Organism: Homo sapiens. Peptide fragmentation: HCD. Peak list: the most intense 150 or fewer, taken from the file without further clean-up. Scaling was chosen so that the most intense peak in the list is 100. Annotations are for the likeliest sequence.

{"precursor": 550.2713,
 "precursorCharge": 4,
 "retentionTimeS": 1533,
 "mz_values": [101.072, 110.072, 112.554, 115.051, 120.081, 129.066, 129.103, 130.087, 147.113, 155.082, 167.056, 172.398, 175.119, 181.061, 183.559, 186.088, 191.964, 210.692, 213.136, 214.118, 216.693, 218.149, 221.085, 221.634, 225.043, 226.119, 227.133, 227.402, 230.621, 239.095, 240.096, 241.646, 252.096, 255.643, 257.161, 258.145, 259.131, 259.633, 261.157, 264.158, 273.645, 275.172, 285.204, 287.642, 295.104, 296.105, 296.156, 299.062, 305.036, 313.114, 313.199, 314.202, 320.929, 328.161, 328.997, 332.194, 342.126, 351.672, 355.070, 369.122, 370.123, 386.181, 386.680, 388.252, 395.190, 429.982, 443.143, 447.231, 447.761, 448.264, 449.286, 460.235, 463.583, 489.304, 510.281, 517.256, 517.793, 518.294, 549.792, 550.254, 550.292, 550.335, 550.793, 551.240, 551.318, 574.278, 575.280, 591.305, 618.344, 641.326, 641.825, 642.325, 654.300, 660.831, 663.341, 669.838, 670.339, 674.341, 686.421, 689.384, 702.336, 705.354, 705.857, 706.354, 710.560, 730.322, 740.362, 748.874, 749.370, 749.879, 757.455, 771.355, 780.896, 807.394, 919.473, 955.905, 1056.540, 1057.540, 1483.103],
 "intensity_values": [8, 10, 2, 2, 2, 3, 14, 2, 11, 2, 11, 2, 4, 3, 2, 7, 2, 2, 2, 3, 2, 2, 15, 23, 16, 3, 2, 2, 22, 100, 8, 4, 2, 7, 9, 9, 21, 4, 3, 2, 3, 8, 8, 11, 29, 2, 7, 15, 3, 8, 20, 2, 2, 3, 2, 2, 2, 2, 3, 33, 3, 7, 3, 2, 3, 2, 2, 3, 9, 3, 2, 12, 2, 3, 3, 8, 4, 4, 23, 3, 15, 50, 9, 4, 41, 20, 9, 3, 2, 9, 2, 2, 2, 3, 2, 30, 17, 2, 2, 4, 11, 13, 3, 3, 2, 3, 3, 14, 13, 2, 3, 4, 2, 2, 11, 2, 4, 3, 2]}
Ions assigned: Q immonium = 101.072 | H immonium = 110.072 | int. GG = 115.051 | int. AG = 129.066 | y1-H2O = 129.103 | y1-NH3 = 130.087 | y1 = 147.113 | int. GP = 155.082 | int. GQ = 186.088 | int. PQ = 226.119 | b4++ = 230.621 | y2-H2O = 257.161 | y2-NH3 = 258.145 | b5++ = 259.131 | b5++ iso1 = 259.633 | y2 = 275.172 | a3 = 285.204 | b6++ = 287.642 | b3 = 313.199 | b3 iso1 = 314.202 | b7++ = 351.672 | b8-H2O++ = 386.181 | b8-H2O++ iso1 = 386.680 | y3 = 388.252 | b8++ = 395.190 | b4 = 460.235 | y4 = 489.304 | b6-CH4SO = 510.281 | b5 = 517.256 | b6 = 574.278 | b6 iso1 = 575.280 | y5 = 618.344 | y11++ = 641.326 | y11++ iso1 = 641.825 | y11++ iso2 = 642.325 | y12-H2O++ = 660.831 | y12++ = 669.838 | y12++ iso1 = 670.339 | a7 = 674.341 | y6 = 689.384 | b7 = 702.336 | y13++ = 705.354 | y13++ iso1 = 705.857 | y13++ iso2 = 706.354 | y14-NH3++ = 740.362 | y14++ = 748.874 | y14++ iso1 = 749.370 | y14++ iso2 = 749.879 | b8-H2O = 771.355 | y8 = 919.473 | y9 = 1056.540 | y9 iso1 = 1057.540
Top hit: RGVM[+15.9949]GGQSAGPQHTEAETIQK
Chance of being right: 0.99
Alternatives: none in contention
Modified residues: oxidation on M4
Monoisotopic mass: 2197.0546 Da
Explained intensity: 43%
Cleavages seen: 16 of 20
Protein: General vesicular transport factor p115 (USO1, O60763)
Residues: 5-25
Species: Homo sapiens
Neutral mass: 2197.056 Da
Residues the ladder does not order: R1-V3, P11-Q12, T14-E15